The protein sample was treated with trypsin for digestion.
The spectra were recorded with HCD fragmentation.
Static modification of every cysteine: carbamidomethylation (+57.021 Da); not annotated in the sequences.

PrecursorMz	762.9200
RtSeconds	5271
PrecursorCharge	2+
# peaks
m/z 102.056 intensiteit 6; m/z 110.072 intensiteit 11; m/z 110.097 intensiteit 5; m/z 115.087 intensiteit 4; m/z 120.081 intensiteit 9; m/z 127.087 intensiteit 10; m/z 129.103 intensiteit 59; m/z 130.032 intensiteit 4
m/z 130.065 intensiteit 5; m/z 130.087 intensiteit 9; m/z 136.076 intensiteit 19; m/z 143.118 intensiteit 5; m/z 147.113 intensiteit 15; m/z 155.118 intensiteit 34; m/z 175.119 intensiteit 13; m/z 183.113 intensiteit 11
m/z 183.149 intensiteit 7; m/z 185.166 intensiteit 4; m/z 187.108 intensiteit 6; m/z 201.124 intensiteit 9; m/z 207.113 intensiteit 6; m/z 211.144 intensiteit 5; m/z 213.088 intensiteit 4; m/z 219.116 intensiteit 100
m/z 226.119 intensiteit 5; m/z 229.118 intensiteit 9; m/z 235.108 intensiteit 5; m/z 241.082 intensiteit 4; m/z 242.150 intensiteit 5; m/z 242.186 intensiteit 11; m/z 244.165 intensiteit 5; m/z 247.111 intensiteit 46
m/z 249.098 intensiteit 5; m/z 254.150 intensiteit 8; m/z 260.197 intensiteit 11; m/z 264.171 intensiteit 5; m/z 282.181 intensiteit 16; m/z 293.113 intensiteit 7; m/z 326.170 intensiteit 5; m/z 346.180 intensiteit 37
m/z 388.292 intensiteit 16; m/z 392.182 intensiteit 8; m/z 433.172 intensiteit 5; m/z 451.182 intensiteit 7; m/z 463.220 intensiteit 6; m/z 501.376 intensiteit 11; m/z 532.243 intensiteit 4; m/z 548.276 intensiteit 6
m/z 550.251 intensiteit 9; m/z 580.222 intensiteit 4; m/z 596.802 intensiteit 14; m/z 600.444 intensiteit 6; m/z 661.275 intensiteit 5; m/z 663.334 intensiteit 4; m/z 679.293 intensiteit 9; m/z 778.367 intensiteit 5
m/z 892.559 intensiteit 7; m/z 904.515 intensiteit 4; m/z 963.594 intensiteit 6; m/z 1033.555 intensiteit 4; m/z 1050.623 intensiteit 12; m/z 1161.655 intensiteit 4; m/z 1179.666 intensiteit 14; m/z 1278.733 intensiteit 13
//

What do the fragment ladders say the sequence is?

The precursor has m/z 762.9200 and charge 2+, which gives a neutral mass of 1523.825 Da.

Here is the y series, read from the C-terminus and starting from water plus a proton (19.018):
y1 147.113: +128.095 = K
y2 260.197: +113.084 = L/I
y3 388.292: +128.095 = K
y4 501.376: +113.084 = L/I
y5 600.444: +99.068 = V
y7 892.559: +292.115 = maybe E + Y; order not shown
y8 963.594: +71.035 = A
y9 1050.623: +87.029 = S
y10 1179.666: +129.043 = E
y11 1278.733: +99.067 = V
MH+ - last y ion: 246.10 = maybe M(+15.99) + V; order not shown

The b-ion series, read from the N-terminus, with a start of 1.007 (one proton):
b2 247.111: +246.104 = maybe M(+15.99) + V; order not shown
b3 346.180: +99.069 = V

Together the steps give [gap 246.104]VESA[gap 292.115]VLKLK, with each open stretch written as its mass. Read L as L or I.

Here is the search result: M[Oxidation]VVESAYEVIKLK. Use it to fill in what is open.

M[Oxidation]V weighs 246.104, for the gap of 246.104.
YE weighs 292.106, for the gap of 292.115.
Peptide mass: 1523.827 Da (calculated).

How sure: 99%
Fragment annotation:
102.06: immonium E
129.10: y1-H2O
130.09: y1-NH3
136.08: immonium Y
147.11: y1
183.11: b2-CH4SO
201.12: int(VE-CO)
207.11: int(AY-CO)
219.12: a2
229.12: int(VE)
235.11: int(AY)
242.19: y2-H2O
247.11: b2
260.20: y2
282.18: b3-CH4SO
293.11: int(YE)
346.18: b3
388.29: y3
392.18: int(YEV)
451.18: int(ESAY)
463.22: int(AYEV)
501.38: y4
600.44: y5
892.56: y7
963.59: y8
1050.62: y9
1161.66: y10-H2O
1179.67: y10
1278.73: y11